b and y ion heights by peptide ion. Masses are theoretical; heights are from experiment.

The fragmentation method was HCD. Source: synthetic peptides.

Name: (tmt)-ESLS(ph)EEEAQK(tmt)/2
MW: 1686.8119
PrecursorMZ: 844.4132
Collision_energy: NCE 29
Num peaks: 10
359.213 97 b1+
376.276 100 y1+
446.245 45 b2+
504.334 33 y2+
559.329 53 b3+
575.371 79 y3+
704.414 51 y4+
833.457 51 y5+
962.499 51 y6+
1113.455 11 b7+

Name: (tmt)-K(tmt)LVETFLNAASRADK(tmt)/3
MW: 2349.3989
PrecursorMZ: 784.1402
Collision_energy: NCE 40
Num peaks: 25
294.218 5 b1++
350.760 6 b2++
376.276 100 y1+
400.294 5 b3++
464.815 19 b4++
474.277 6 y7++
491.303 12 y2+
515.339 36 b5++
562.340 19 y3+
587.428 24 b1+
587.841 4 y9++
588.873 31 b6++
645.415 17 b7++
700.512 11 b2+
702.437 27 b8++
711.899 7 y11++
737.955 11 b9++
805.473 5 y5+
882.496 12 y14++
895.040 6 b12++
928.623 8 b4+
988.073 12 b14++
1061.590 8 y8+
1174.674 6 y9+
1176.739 4 b6+

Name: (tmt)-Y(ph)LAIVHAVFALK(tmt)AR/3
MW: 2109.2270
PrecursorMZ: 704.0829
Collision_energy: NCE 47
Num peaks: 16
175.119 37 y1+
246.156 5 y2+
473.200 35 b1+
503.770 16 b6++
539.288 9 b7++
586.284 41 b2+
621.388 7 y9++
657.321 100 b3+
716.498 5 y4+
770.405 75 b4+
787.535 7 y5+
869.474 49 b5+
934.604 21 y6+
1033.672 17 y7+
1104.709 18 y8+
1241.768 9 y9+

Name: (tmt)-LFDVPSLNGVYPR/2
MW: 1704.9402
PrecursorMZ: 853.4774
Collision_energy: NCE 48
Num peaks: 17
175.119 19 y1+
272.172 22 y2+
343.254 37 b1+
435.235 6 y3+
453.246 2 y8++
490.323 14 b2+
534.303 2 y4+
591.325 6 y5+
605.350 100 b3+
704.418 23 b4+
801.471 2 b5+
818.452 2 y7+
888.503 7 b6+
905.484 1 y8+
1001.587 1 b7+
1002.537 8 y9+
1101.605 10 y10+

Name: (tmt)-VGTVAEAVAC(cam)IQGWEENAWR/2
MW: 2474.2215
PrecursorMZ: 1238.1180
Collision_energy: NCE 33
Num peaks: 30
175.119 40 y1+
329.239 80 b1+
361.198 13 y2+
386.260 23 b2+
432.235 11 y3+
487.308 73 b3+
546.278 45 y4+
586.376 78 b4+
657.413 60 b5+
675.321 39 y5+
786.456 100 b6+
804.363 19 y6+
857.493 84 b7+
956.561 86 b8+
990.443 10 y7+
1027.599 49 b9+
1047.464 41 y8+
1175.523 29 y9+
1187.629 24 b10+
1288.607 19 y10+
1300.713 17 b11+
1428.772 12 b12+
1448.638 22 y11+
1485.793 7 b13+
1519.675 36 y12+
1618.743 13 y13+
1689.780 19 y14+
1818.823 7 y15+
1889.860 14 y16+
1988.928 5 y17+

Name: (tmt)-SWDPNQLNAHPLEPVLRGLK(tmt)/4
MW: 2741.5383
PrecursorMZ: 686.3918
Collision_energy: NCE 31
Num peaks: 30
376.276 6 y1+
450.961 1 y10+++
489.360 2 y2+
496.647 7 y11+++
503.282 1 b2+
506.347 14 y7++
520.326 1 y12+++
546.381 3 y3+
558.340 3 y13+++
596.035 3 y14+++
618.308 33 b3+
627.411 4 y9++
638.721 2 y15+++
675.937 100 y10++
696.847 11 b10++
709.086 22 y17+++
715.361 1 b4+
744.467 17 y11++
779.985 9 y12++
801.915 1 b12++
829.404 6 b5+
837.007 19 y13++
866.436 8 b13++
893.549 7 y14++
957.463 8 b6+
964.497 2 b15++
1070.547 3 b7+
1184.590 4 b8+
1255.627 12 b9+
1350.867 2 y10+

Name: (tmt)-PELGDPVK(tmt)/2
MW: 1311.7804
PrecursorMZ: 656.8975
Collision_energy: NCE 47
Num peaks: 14
327.223 2 b1+
376.276 70 y1+
429.268 5 y6++
456.266 65 b2+
475.344 12 y2+
569.350 13 b3+
572.397 100 y3+
626.371 12 b4+
687.424 2 y4+
741.398 50 b5+
744.445 4 y5+
838.451 2 b6+
857.529 2 y6+
937.519 1 b7+

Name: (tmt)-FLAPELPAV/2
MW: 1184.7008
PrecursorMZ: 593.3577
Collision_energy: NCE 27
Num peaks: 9
189.123 3 y2+
286.176 100 y3+
377.239 1 b1+
399.260 4 y4+
490.323 3 b2+
561.360 20 b3+
787.455 40 b5+
900.539 94 b6+
1068.629 2 b8+